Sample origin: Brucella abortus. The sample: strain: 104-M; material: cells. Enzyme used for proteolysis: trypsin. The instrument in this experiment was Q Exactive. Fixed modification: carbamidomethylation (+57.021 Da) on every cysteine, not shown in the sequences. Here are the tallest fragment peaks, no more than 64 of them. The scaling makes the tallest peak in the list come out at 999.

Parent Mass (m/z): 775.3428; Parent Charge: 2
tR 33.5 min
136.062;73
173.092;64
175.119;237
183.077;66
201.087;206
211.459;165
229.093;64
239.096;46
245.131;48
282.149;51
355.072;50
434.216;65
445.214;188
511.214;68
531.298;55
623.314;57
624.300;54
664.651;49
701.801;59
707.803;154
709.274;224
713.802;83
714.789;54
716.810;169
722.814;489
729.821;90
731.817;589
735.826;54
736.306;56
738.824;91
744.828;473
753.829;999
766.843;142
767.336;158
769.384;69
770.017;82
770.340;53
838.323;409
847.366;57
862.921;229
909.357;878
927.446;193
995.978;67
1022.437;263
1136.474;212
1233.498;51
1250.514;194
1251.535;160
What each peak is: 175.12 (y(1)); 434.22 (y(3)); 709.27 (y(5)); 838.32 (y(6)); 909.36 (y(7)); 1022.44 (y(8)); 1136.47 (y(9)); 1250.51 (y(10)); 201.09 (b(2)); 1233.50 (y(10)-NH3); 701.80 (y(12)-H2O^2); 183.08 (b(2)-H2O); 282.15 (b(3)-H2O); 511.21 (b(5)-NH3); 623.31 (b(6)-H2O); 624.30 (b(6)-NH3); 173.09 (a(2))
Candidates: {"EAVNNLAECDCVR": 0.99}
Modified residues: only the fixed ones | Error: +3.2 ppm | Intensity explained: 38% | Backbone bonds with an ion: 9 of 12 | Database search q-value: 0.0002 | Source protein: BioF2-like acetyltransferase domain-containing protein (BruAb1_1923, Q57AV2) | Location: 289-301